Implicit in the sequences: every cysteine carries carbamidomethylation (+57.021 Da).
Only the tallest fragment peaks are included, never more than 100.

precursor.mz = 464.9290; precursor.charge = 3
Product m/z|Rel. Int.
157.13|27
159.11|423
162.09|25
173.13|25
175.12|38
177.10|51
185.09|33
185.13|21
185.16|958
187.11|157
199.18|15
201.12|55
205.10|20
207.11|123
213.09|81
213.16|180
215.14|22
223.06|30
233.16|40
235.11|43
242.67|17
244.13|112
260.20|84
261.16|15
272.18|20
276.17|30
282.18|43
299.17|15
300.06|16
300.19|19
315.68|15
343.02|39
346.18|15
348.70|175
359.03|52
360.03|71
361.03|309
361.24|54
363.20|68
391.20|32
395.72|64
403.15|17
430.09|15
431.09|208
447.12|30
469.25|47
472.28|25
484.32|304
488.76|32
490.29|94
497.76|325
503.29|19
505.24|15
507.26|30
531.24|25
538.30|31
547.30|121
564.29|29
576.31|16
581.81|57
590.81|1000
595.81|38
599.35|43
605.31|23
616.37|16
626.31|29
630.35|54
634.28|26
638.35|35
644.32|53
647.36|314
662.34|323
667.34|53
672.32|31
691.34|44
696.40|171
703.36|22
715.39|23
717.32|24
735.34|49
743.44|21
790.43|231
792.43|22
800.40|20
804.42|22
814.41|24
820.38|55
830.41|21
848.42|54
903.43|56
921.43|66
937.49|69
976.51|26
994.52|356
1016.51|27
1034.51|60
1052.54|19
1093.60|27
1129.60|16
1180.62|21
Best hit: VISVGFKGDETLK
Confidence: confident
Other contenders: n/a
Mods: none; Mass error: -0.6 ppm; Bonds covered: 11 of 12; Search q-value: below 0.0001; Protein match: Glutamine--fructose-6-phosphate aminotransferase [isomerizing] (glmS, O66648); Protein positions: 527-539; Taxon: Aquifex aeolicus
Interpreted peaks: internal-SV-CO = 159.11 | internal-IS-CO = 173.13 | internal-GF-CO = 177.10 | a2 = 185.16 | internal-SV = 187.11 | internal-IS = 201.12 | internal-GF = 205.10 | b2 = 213.16 | internal-TL = 215.14 | internal-SVG = 244.13 | y2 = 260.20 | internal-FK = 276.17 | b3-H2O = 282.18 | b3 = 300.19 | y3 = 361.24 | internal-SVGF = 391.20 | y7(2+) = 395.72 | internal-GDET = 403.15 | y8(2+) = 469.25 | y4-H2O = 472.28 | y9-H2O(2+) = 488.76 | y4 = 490.29 | y9(2+) = 497.76 | y10(2+) = 547.30 | y11-H2O(2+) = 581.81 | y11(2+) = 590.81 | y5 = 605.31 | y12-H2O(2+) = 638.35 | y6-H2O = 644.32 | y12(2+) = 647.36 | y6 = 662.34 | y7 = 790.43 | y8 = 937.49 | y9-H2O = 976.51 | y9 = 994.52 | y10 = 1093.60 | y11 = 1180.62

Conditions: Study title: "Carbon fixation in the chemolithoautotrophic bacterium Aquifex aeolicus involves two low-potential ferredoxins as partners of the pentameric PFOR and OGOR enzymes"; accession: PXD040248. Species: Aquifex aeolicus. Shotgun proteomic profiling of the chemolithoautotrophic hyperthermophile Aquifex aeolicus grown on hydrogen, thiosulfate and CO2, to check which carbon fixation enzymes (reverse TCA cycle, putative Wood-Ljungdahl-like pathway) are produced. These two runs are duplicate total-protein extracts prepared with the S-Trap method; there is no experimental contrast. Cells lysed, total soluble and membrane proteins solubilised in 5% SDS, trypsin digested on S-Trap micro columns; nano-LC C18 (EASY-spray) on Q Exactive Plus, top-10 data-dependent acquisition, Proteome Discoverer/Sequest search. The sample: strain: VF5; material: cells; medium: SME mineral medium with H2/CO2 and thiosulfate; time: late exponential phase; extract: soluble fraction. The digest was prepared with trypsin. The experiment used HCD for fragmentation.